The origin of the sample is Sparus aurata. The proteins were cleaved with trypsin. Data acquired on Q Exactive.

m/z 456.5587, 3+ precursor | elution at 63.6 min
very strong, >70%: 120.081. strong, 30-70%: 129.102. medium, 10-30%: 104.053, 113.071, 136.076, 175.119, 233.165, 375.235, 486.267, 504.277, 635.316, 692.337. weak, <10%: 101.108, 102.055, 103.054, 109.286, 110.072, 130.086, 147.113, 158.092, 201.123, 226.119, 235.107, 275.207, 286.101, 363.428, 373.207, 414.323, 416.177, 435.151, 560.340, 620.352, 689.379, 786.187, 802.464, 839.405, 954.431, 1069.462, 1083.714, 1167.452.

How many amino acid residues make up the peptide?
Length: 12 residues.

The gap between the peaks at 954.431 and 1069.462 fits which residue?
Gap of 115.031 observed, consistent with residue mass 115.027 for aspartate (D).

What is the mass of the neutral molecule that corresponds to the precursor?
1366.654 Da, the result of (m/z minus 1.00728) times 3.

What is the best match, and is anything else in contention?
IGKDDFGMESLR (0.99)

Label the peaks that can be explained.
  101.108 Imm-K
  102.055 Imm-E
  104.053 Imm-M
  120.081 Imm-F
  158.092 y1-NH3
  175.119 y1
  201.123 internal SL
  375.235 y3
  416.177 internal GKDD
  435.151 internal DDFG
  486.267 y4-H2O
  504.277 y4
  635.316 y5
  692.337 y6
  839.405 y7
  954.431 y8
  1069.462 y9

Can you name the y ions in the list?
y1, y3, y4, y5, y6, y7, y8 and y9.

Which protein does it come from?
Alpha-aminoadipic semialdehyde synthase, mitochondrial (AASS, A0A671V437), residues 856 to 867.

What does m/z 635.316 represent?
The m/z 635.316 peak is y5, meaning the last 5 residues (MESLR), charge 1+.

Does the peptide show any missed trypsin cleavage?
The enzyme failed to cut after K3, giving a count of 1.